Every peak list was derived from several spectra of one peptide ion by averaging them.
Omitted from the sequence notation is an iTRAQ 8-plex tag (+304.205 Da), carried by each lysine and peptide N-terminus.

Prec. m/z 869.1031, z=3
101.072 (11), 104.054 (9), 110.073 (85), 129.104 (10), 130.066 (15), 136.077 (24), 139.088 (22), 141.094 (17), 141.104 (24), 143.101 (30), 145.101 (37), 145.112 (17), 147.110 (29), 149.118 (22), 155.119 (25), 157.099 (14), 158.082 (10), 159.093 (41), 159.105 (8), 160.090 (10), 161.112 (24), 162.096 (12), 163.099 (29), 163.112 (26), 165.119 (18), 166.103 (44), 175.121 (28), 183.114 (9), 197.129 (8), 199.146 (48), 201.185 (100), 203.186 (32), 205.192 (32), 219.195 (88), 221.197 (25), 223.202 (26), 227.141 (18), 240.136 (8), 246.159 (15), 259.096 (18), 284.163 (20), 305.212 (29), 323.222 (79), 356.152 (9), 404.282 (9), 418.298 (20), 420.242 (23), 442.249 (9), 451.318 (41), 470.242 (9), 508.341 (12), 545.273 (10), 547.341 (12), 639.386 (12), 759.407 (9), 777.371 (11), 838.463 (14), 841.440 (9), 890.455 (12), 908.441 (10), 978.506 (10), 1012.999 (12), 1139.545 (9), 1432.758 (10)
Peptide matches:
1) LEYQWTNNIGDAHTIGTRPD, 90%
Formula: C107[13C]7H173N32[15N]O37
Intensity explained: 19%
Cleavages seen: 6 of 19
Protein: Outer membrane protein A (ompA, P0A910)
Order not shown by the fragments: Y3-Q4, W5-I9, G10-H13, T14-I15, G16-D20
Explained peaks: 110.073 is immonium H, 159.093 is immonium W, 305.212 is whole tag, 136.077 is immonium Y, 418.298 is b(1), 838.463 is b(4), 547.341 is b(2), 101.072 is immonium Q, 545.273 is y(5), 759.407 is y(7), 470.242 is y(4)-H2O, 1139.545 is y(11)

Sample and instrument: Source species: Escherichia coli. Fragmentation was carried out by HCD.